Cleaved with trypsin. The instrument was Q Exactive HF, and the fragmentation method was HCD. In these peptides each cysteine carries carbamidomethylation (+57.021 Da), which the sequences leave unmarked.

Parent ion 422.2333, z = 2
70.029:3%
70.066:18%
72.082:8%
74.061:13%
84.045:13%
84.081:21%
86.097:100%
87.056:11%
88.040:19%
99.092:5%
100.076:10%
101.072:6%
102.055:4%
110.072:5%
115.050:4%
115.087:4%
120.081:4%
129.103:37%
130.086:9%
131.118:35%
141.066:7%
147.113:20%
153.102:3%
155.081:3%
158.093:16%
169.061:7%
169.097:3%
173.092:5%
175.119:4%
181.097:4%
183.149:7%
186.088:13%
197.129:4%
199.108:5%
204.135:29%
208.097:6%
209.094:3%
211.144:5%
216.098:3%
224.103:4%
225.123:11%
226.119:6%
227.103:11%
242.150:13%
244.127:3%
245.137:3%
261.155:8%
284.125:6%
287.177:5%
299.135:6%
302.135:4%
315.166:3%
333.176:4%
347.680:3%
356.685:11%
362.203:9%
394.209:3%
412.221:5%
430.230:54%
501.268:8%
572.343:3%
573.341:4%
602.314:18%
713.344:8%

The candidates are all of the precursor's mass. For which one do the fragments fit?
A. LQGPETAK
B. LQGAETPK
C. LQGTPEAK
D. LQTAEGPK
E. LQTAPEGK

E fits best. Ion matches (b and y): 3 for A, 3 for B, 3 for C, 5 for D and 7 for E.

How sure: high, 99%
Assigned peaks:
86.10 → L/I immonium
430.23 → y4
129.10 → y1-H2O
204.14 → y2
84.08 → K-NH3 immonium
147.11 → y1
70.07 → P immonium
602.31 → y6
74.06 → T immonium
242.15 → b2
84.05 → E-H2O immonium
227.10 → int. PE
225.12 → b2-NH3
356.69 → y7-H2O(2+)
130.09 → y1-NH3
501.27 → y5
713.34 → y7-NH3
284.13 → int. PEG
101.07 → Q immonium
412.22 → y4-H2O
199.11 → int. PE-CO
173.09 → int. TA
333.18 → y3
102.06 → E immonium
209.09 → int. PE-H2O
169.10 → int. AP
315.17 → y3-H2O
155.08 → int. TA-H2O